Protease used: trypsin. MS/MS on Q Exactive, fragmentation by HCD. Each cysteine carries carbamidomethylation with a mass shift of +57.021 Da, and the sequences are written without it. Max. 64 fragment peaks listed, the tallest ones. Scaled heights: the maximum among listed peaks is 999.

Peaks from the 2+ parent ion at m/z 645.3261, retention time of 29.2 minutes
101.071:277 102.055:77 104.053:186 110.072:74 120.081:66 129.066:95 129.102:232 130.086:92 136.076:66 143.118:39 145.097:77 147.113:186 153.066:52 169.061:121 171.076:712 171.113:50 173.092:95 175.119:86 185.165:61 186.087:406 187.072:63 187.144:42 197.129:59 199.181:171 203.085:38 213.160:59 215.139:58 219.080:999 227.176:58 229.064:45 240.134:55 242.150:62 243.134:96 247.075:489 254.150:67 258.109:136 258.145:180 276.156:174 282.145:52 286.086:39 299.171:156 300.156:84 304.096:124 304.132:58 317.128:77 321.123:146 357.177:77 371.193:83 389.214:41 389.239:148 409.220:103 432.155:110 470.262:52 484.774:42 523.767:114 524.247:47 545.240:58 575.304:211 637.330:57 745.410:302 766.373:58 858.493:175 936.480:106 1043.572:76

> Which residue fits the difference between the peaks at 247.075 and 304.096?
The separation is 57.021, consistent with glycine (G) at residue mass 57.021.

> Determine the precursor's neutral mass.
Computed: 1288.638 Da. Method: (m/z − 1.00728) × 2.

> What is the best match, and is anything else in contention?
DMGQLVAGEIEK (99%)

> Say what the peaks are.
101.07 -> imm Q; 102.06 -> imm E; 104.05 -> imm M; 129.07 -> internal AG; 129.10 -> y1-H2O; 130.09 -> y1-NH3; 143.12 -> internal VA-CO; 147.11 -> y1; 169.06 -> internal GE-H2O; 171.11 -> internal VA; 185.17 -> internal LV-CO; 186.09 -> internal GQ; 187.07 -> internal GE; 213.16 -> internal LV; 215.14 -> internal EI-CO; 219.08 -> a2; 229.06 -> b2-H2O; 242.15 -> internal QL; 243.13 -> internal EI; 247.08 -> b2; 258.11 -> internal AGE; 258.15 -> y2-H2O; 276.16 -> y2; 282.15 -> internal GEI-H2O; 286.09 -> b3-H2O; 299.17 -> internal GQL; 300.16 -> internal GEI; 304.10 -> b3; 317.13 -> internal MGQ; 357.18 -> internal VAGE; 371.19 -> internal AGEI; 389.24 -> y3; 432.16 -> b4; 484.77 -> y9-H2O 2+; 545.24 -> b5; 575.30 -> y5; 745.41 -> y7; 858.49 -> y8; 1043.57 -> y10

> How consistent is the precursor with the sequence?
The calculated value is m/z 645.3239, and the resulting error is +3.4 ppm.

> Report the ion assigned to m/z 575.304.
The peak at m/z 575.304 is the ion y5, which here means the last 5 residues (GEIEK), charge 1+.

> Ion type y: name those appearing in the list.
y1, y2, y3, y5, y7, y8 and y10.